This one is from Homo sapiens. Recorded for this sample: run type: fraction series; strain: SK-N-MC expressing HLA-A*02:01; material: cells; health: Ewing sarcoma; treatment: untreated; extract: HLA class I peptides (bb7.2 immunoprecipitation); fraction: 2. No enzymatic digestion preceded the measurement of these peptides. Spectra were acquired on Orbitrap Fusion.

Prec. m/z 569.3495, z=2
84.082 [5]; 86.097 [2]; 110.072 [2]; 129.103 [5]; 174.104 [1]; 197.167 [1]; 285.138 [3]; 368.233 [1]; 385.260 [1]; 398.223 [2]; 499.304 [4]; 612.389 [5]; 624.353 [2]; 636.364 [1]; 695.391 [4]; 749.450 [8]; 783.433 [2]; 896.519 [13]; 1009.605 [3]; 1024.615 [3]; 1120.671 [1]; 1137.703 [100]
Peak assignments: y3+ +PRL = 385.260; y4+ +N = 499.304; y5+ +I = 612.389; y6+ +H = 749.450; y7+ +F = 896.519; y8+ +I = 1009.605; y3-NH3+ = 368.233; prec+ = 1137.703; IFH internal = 398.223; imm. K-NH3 = 84.082; imm. L/I = 86.097; imm. H = 110.072
Likeliest peptide: KIFHINPRL
P(correct): 0.99
Modified residues: none; Calculated monoisotopic mass: 1136.6818 Da; Error: +2.3 ppm; Explained intensity: 86%; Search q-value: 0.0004; From protein: DNA-directed RNA polymerase II subunit RPB1 (POLR2A, P24928); Location: 992-1000; Organism: Homo sapiens; Neutral mass: 1136.684 Da; Order taken from the database: P7-L9